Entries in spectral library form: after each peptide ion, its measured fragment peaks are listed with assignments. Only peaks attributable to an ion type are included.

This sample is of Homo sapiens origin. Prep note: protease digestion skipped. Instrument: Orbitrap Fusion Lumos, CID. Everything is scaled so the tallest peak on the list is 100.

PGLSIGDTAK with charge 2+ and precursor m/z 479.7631
155.081 22 b_2+
268.166 17 b_3+
319.197 35 y_3+
337.187 34 b_4-H2O+
450.271 25 b_5-H2O+
491.245 58 y_5+
604.328 35 y_6+
640.330 27 b_7+
673.354 6 y_7-H2O+
691.362 100 y_7+
804.446 32 y_8+
861.466 46 y_9+
Match probability: 0.99

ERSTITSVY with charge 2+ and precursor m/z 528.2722
182.081 26 y_1+
281.149 4 y_2+
368.181 4 y_3+
428.729 79 b_8-H2O++
437.734 49 b_8++
469.229 14 y_4+
587.317 22 b_5+
688.364 5 b_6+
775.394 5 b_7+
856.453 20 b_8-H2O+
874.464 100 b_8+
Match probability: 0.98

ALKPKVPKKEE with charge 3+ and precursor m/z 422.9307
148.060 4 y_1+
157.133 16 a_2+
185.128 4 b_2+
259.092 4 y_2-H2O+
310.218 17 b_6-H2O++
315.676 54 y_5++
319.223 6 b_6++
354.249 4 internal KPK
361.558 4 y_9+++
365.210 14 y_6++
399.251 6 y_10+++
453.318 16 internal KPKV
477.784 79 y_8++
532.824 6 y_9-H2O++
533.292 4 y_4+
541.831 100 y_9++
598.373 6 y_10++
619.430 5 b_6-H2O+
630.345 58 y_5+
637.440 17 b_6+
729.414 4 y_6+
Match probability: 0.99